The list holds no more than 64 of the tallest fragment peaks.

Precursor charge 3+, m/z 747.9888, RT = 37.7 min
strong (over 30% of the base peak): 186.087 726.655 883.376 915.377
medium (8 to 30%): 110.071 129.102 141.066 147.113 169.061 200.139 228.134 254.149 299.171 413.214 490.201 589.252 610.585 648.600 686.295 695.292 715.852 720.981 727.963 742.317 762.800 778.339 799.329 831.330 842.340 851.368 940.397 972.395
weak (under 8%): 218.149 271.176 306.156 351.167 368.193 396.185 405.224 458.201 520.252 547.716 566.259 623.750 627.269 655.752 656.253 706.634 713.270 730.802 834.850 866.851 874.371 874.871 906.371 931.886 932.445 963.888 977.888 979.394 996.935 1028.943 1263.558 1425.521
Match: ANINPAHVDSEDHM(+15.99)ESNM(+15.99)AK, probability 99%
PTMs: oxidation on M14 and oxidation on M18 | Chemical formula: C89H140N28O36S2 | Calculated mass: 2240.9426 Da | Mass error: +0.9 ppm | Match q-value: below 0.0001 | Organism: Bacteroides intestinalis | Neutral mass: 2240.945 Da
Fragment matches: 147.113 y1 | 218.149 y2 | 566.259 y5 | 842.340 y7 | 979.394 y8 | 490.201 y8²⁺ | 547.716 y9²⁺ | 655.752 y11²⁺ | 1425.521 y12 | 713.270 y12²⁺ | 762.800 y13²⁺ | 831.330 y14²⁺ | 866.851 y15²⁺ | 915.377 y16²⁺ | 972.395 y17²⁺ | 648.600 y17³⁺ | 1028.943 y18²⁺ | 686.295 y18³⁺ | 186.087 b2 | 299.171 b3 | 413.214 b4 | 1263.558 b12 | 129.102 y1-H2O | 200.139 y2-H2O | 778.339 y7-CH4SO | 458.201 y8-CH4SO²⁺ | 623.750 y11-CH4SO²⁺ | 730.802 y13-CH4SO²⁺ | 799.329 y14-CH4SO²⁺ | 834.850 y15-CH4SO²⁺ | 883.376 y16-CH4SO²⁺ | 906.371 y16-H2O²⁺ | 940.397 y17-CH4SO²⁺ | 963.888 y17-NH3²⁺ | 996.935 y18-CH4SO²⁺ | 169.061 b2-NH3 | 396.185 b4-NH3 | 271.176 a3 | 726.655 precursor-CH4SO³⁺ | 742.317 precursor-NH3³⁺ | 228.134 int(NI) | 306.156 int(PAH) | 405.224 int(PAHV) | 520.252 int(PAHVD) | 110.071 H immonium | 656.253 y11²⁺ isotope

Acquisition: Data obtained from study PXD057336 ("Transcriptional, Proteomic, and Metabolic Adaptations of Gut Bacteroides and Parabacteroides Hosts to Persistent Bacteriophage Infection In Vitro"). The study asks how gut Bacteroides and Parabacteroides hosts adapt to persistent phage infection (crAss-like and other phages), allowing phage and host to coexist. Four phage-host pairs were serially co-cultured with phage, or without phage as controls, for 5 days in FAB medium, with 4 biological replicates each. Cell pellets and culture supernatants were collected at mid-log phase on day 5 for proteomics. The enzyme used for digestion was trypsin. Mass spectrometer: Orbitrap Exploris 480. Fragmentation method: HCD.